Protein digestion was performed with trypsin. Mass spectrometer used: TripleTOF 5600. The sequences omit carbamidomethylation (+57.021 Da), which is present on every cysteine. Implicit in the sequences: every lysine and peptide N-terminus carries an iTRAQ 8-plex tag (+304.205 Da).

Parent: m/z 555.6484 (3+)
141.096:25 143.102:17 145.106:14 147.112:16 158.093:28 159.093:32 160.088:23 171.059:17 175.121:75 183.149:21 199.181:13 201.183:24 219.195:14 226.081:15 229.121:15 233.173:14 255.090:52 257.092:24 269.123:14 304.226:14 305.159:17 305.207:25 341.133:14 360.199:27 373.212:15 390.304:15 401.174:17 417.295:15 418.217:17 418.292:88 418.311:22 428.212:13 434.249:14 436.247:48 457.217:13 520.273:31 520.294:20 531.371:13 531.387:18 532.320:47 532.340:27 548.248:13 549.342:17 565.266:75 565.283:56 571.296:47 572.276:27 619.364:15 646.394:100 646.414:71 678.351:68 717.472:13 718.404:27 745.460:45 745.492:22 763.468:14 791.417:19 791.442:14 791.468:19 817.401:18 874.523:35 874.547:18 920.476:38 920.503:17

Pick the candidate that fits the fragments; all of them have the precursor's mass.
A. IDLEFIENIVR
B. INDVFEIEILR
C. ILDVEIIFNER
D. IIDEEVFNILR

Select C (ILDVEIIFNER). Tally of matched b and y ions: 3 for A, 3 for B, 9 for C and 4 for D.

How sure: 90%
Fragment ions: 158.093 = y1-NH3+; 175.121 = y1+; 390.304 = a1+; 401.174 = y3-NH3+; 418.292 = b1+; 531.387 = b2+; 548.248 = y4-NH3+; 565.266 = y4+; 646.414 = b3+; 678.351 = y5+; 791.442 = y6+; 874.523 = b5+; 920.476 = y7+